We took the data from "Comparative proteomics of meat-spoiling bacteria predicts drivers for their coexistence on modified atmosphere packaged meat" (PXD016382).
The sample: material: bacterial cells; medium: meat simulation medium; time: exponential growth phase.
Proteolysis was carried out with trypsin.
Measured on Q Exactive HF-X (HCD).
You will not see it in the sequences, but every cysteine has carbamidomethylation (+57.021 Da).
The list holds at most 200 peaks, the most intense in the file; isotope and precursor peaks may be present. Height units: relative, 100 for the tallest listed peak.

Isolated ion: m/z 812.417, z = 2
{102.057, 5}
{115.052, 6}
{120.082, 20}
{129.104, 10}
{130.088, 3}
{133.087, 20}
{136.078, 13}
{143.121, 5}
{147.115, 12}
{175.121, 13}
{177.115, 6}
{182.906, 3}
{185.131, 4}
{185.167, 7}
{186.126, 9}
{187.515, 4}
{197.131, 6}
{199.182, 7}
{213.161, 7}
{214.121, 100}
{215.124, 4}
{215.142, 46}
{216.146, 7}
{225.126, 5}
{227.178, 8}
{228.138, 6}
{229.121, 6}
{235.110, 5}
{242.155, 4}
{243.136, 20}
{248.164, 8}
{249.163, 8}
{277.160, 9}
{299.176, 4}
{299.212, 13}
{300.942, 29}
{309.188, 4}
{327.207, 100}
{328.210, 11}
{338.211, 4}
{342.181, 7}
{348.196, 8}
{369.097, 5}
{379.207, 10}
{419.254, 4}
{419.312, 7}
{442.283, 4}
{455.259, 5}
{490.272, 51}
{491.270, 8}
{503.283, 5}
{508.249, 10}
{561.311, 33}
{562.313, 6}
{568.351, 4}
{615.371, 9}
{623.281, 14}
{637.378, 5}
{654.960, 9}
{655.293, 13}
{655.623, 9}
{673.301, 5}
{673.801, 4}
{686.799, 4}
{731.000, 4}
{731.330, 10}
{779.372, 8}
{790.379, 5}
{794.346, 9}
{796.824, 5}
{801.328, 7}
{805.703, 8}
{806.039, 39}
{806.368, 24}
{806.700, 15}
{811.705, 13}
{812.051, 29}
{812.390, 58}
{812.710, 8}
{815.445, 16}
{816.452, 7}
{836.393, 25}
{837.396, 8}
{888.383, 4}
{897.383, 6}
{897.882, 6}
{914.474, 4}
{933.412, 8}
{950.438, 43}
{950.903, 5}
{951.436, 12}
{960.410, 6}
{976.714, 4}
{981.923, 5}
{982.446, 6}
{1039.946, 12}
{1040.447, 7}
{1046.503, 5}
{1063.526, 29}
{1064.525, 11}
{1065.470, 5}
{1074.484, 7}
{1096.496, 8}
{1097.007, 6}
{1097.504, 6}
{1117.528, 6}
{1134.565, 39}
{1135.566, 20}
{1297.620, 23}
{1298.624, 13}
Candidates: {"[Carbamyl]-AVLYAINGGVDEMTK": 0.90}
Modified residues: carbamylation on the N-terminus
Elemental formula: C70H114N18O24S
Theoretical neutral mass: 1622.7974 Da
Share of listed intensity explained: 52%
Backbone bonds with an ion: 13 of 14
Ions assigned: 214.121 = b2 | 327.207 = b3 | 490.272 = b4 | 950.438 = y9 | 1134.565 = y11 | 561.311 = b5 | 1063.526 = y10 | 836.393 = y8 | 1297.620 = y12 | 1135.566 = y11 M+1 | 623.281 = y5 | 1298.624 = y12 M+1 | 136.078 = Imm-Y | 299.212 = a3 | 147.115 = y1 | 951.436 = y9 M+1 | 1064.525 = y10 M+1 | 328.210 = b3 M+1 | 508.249 = y4 | 129.104 = y1-18 | 379.207 = y3 | 277.160 = internal LY | 186.126 = a2 | 249.163 = internal LY-28 | 933.412 = y9-17 | 837.396 = y8 M+1 | 248.164 = y2 | 348.196 = internal LYA | 779.372 = y7 | 185.167 = internal VL-28 | 213.161 = internal VL | 342.181 = internal INGG | 115.052 = b1 | 228.138 = internal IN | 1117.528 = y11-17 | 562.313 = b5 M+1 | 235.110 = internal YA | 102.057 = Imm-E | 1046.503 = y10-17 | 215.124 = b2 M+1 | 185.131 = internal AI | 299.176 = internal AIN | 130.088 = y1-17